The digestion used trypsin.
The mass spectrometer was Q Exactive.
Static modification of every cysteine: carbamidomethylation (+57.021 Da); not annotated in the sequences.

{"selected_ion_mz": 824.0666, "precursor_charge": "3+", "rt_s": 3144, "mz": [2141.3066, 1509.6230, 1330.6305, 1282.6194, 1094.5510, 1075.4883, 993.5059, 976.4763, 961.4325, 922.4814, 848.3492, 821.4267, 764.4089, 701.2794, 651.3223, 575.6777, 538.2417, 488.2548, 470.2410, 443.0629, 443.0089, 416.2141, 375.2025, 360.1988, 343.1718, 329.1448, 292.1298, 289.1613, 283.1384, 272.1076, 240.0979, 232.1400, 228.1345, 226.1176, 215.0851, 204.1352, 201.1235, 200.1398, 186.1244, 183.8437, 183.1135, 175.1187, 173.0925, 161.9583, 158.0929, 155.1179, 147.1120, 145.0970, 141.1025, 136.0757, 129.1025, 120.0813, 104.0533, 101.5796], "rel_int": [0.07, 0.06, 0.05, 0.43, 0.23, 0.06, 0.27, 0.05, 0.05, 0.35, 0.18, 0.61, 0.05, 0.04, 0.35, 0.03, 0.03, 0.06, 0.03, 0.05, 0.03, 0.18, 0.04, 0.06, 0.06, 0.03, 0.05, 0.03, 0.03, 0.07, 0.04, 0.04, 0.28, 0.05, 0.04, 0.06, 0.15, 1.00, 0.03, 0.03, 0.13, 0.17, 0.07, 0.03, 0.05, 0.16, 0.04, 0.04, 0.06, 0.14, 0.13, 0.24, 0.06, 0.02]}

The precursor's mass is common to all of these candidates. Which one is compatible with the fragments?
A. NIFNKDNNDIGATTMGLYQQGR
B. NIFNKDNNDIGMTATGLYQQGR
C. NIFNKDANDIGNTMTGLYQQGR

NIFNKDNNDIGMTATGLYQQGR, labeled B.

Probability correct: 0.98
What each peak is: 175.1187 y1; 232.1400 y2; 360.1988 y3; 488.2548 y4; 651.3223 y5; 764.4089 y6; 821.4267 y7; 922.4814 y8; 993.5059 y9; 1094.5510 y10; 1282.6194 y12; 228.1345 b2; 375.2025 b3; 1075.4883 b9; 538.2417 b9++; 158.0929 y1-NH3; 343.1718 y3-NH3; 976.4763 y9-NH3; 200.1398 a2; 145.0970 internal TA-CO; 173.0925 internal TA; 292.1298 internal YQ; 104.0533 M immonium; 120.0813 F immonium; 136.0757 Y immonium